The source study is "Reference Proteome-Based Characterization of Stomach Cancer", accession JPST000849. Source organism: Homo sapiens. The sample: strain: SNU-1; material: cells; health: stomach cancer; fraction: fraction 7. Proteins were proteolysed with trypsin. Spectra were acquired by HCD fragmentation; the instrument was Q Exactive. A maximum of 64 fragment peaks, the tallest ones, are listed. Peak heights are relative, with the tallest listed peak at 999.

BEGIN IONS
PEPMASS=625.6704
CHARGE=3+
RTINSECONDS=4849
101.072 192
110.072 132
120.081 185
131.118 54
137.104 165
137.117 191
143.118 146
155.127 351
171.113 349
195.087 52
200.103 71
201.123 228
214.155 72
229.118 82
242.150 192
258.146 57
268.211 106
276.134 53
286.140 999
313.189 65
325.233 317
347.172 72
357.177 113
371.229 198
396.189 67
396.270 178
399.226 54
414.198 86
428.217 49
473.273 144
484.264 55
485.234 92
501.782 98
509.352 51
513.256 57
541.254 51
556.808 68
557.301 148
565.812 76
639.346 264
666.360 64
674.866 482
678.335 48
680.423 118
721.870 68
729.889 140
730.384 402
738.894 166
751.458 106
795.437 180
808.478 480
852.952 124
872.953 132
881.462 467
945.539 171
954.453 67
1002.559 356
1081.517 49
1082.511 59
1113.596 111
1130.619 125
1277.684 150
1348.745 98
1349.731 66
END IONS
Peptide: IGDLQAFQGHGAGNLAGLK[Label:13C(6)15N(2)], probability 99%
Modified residues: a heavy SILAC label on K19; Molecular formula: C76[13C]6H131N23[15N]2O25; Monoisotopic mass: 1873.9890 Da; Error: +0.2 ppm; Explained intensity: 88%; Bond coverage: 17 of 18; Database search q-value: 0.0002; Protein's organism: Homo sapiens; Measured neutral mass: 1873.989 Da; Stretches of unproven order: G13-N14
Assigned peaks: immonium Q at 101.07, immonium H at 110.07, immonium F at 120.08, y_1-H2O at 137.12, a_2 at 143.12, y_1 at 155.13, b_2 at 171.11, int GH at 195.09, int QA at 200.10, int DL-CO at 201.12, int LQ-CO at 214.16, int DL at 229.12, int LQ at 242.15, a_3 at 258.15, y_2 at 268.21, int FQ at 276.13, b_3 at 286.14, int LQA at 313.19, y_3 at 325.23, int QAF at 347.17, int DLQ at 357.18, a_4 at 371.23, y_4 at 396.27, b_4 at 399.23, int GDLQ at 414.20, int DLQA at 428.22, y_10++ at 473.27, y_11++ at 501.78, y_5 at 509.35, y_12-NH3++ at 557.30, y_12++ at 565.81, y_13++ at 639.35, y_14-NH3++ at 666.36, y_14++ at 674.87, y_7 at 680.42, y_15-NH3++ at 730.38, y_15++ at 738.89, y_8 at 751.46, y_16++ at 795.44, y_9 at 808.48, y_17++ at 852.95, y_18-NH3++ at 872.95, y_18++ at 881.46, y_10 at 945.54, y_11 at 1002.56, y_12-NH3 at 1113.60, y_12 at 1130.62, y_13 at 1277.68